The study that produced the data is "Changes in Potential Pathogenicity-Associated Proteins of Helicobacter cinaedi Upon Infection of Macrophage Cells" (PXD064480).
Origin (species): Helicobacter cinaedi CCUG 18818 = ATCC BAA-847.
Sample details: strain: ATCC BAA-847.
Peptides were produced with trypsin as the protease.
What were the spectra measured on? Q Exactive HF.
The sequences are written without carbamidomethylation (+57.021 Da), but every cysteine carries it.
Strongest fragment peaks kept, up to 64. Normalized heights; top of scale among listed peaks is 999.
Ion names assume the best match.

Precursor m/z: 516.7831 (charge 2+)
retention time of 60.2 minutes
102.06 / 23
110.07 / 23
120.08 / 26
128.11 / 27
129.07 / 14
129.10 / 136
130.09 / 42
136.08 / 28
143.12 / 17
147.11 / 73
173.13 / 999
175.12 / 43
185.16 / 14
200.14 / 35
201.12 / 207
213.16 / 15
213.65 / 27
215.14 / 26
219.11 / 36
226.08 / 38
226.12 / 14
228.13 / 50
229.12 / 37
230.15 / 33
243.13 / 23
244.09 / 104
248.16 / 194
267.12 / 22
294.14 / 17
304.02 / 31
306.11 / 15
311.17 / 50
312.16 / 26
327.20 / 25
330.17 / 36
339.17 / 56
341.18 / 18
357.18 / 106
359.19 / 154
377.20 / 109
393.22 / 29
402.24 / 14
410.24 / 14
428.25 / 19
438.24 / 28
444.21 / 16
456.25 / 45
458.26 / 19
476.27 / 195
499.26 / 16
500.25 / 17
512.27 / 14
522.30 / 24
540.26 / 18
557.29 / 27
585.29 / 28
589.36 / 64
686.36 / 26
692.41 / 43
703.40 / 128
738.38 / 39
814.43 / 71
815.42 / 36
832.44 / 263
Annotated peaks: a2+ = 173.13 | y7+ = 832.44 | b2+ = 201.12 | y4+ = 476.27 | y2+ = 248.16 | y3-H2O+ = 359.19 | y1-H2O+ = 129.10 | y6+ = 703.40 | y3+ = 377.20 | internal LEN = 357.18 | internal EN = 244.09 | y1+ = 147.11 | y7-H2O+ = 814.43 | y5+ = 589.36 | internal LEN-H2O = 339.17 | internal NI = 228.13 | internal ENIV = 456.25 | y1-NH3+ = 130.09 | internal EN-H2O = 226.08 | internal VE = 229.12 | b3+ = 330.17 | internal NI-CO = 200.14 | y2-H2O+ = 230.15 | b5+ = 557.29 | b3-H2O+ = 312.16 | internal LE-CO = 215.14 | internal NIV = 327.20 | immonium E = 102.06 | internal LE = 243.13 | y4-H2O+ = 458.26 | b5-NH3+ = 540.26 | b4+ = 444.21 | internal IV = 213.16 | internal IV-CO = 185.16
Proposed peptide: SLENIVETK
P(correct): 99%
Chemical formula: C44H77N11O17; Monoisotopic mass: 1031.5499 Da; Precursor mass error: +1.7 ppm; Matched intensity: 82%; Cleavages seen: 7 of 8; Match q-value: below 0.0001; Order not shown by the fragments: S1-L2